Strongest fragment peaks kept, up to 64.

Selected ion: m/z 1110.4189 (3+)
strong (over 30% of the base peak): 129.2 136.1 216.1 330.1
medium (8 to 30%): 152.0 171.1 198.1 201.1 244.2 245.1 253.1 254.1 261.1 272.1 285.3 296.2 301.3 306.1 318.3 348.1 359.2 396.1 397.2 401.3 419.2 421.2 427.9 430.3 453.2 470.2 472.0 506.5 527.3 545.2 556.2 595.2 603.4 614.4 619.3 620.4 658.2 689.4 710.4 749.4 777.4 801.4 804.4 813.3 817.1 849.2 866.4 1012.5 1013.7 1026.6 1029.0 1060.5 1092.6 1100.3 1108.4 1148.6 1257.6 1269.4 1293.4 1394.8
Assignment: no reliable match
Neutral mass: 3328.235 Da

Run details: Material from Mus musculus was analysed. Instrument for these spectra: Orbitrap Fusion Lumos. Fragment tolerance: 0.5 m/z.